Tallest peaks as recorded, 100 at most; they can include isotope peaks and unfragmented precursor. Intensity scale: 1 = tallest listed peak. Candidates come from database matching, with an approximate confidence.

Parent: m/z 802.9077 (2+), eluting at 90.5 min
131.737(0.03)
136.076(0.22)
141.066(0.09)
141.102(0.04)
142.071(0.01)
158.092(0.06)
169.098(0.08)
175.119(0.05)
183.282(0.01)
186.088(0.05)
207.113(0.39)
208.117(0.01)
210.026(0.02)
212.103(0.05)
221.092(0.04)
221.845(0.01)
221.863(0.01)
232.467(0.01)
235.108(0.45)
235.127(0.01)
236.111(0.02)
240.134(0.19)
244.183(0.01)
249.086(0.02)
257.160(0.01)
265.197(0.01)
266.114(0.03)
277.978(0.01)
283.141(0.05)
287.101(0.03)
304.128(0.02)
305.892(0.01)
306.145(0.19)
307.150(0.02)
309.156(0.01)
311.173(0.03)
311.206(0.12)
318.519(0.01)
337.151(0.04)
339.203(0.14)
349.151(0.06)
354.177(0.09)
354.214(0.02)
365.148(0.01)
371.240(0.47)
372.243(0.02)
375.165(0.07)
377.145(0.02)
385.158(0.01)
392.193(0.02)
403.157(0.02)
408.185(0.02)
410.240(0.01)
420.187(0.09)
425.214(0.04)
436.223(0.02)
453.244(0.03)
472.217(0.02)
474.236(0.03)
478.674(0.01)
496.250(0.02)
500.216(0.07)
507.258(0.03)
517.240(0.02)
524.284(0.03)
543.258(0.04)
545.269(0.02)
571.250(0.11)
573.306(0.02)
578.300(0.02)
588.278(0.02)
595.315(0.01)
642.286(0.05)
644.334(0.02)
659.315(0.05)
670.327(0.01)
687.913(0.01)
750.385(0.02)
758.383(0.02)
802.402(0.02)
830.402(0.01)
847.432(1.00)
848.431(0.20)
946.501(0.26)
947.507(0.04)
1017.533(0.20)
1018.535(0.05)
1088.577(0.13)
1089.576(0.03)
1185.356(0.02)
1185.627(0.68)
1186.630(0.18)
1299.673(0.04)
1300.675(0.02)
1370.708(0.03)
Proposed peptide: AYANPAAVPYTDPVR
Match probability: 0.99
Close rivals: nothing close
Modified residues: none
Formula: C73H109N19O22
Error: +0.9 ppm
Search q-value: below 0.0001
From protein: Uncharacterized protein (LtaPh_1612200, A0A640KCQ4)
Taxon: Leishmania tarentolae
Peaks accounted for:
- y1, 175.119
- y3, 371.240
- y6, 750.385
- y7, 847.432
- y8, 946.501
- y9, 1017.533
- y10, 1088.577
- y11, 1185.627
- y12, 1299.673
- y13, 1370.708
- b2, 235.108
- b3, 306.145
- b4, 420.187
- b5, 517.240
- b6, 588.278
- b7, 659.315
- b8, 758.383
- y1-NH3, 158.092
- y2-NH3, 257.160
- y3-NH3, 354.214
- y7-NH3, 830.402
- b4-NH3, 403.157
- b5-NH3, 500.216
- b6-NH3, 571.250
- b7-NH3, 642.286
- a2, 207.113
- a4, 392.193
- internal-PA-CO, 141.102
- internal-PA, 169.098
- internal-AN, 186.088
- internal-NP, 212.103
- internal-PAA, 240.134
- internal-ANP, 283.141
- internal-PAAV, 339.203
- internal-YAN, 349.151
- internal-ANPA, 354.177
- imm Y, 136.076
- a2 M+1, 208.117
- b2 M+1, 236.111
- b3 M+1, 307.150
- y3 M+1, 372.243
- y7 M+1, 848.431
- y8 M+1, 947.507
- y9 M+1, 1018.535
- y10 M+1, 1089.576
- y11 M+1, 1186.630
- y12 M+1, 1300.675

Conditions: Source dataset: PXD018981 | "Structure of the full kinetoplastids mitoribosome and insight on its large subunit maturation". The study's record names Leishmania tarentolae and Trypanosoma cruzi cruzi. Enzymatic digestion was performed using trypsin. Acquisition details: instrument Q Exactive, fragmentation HCD.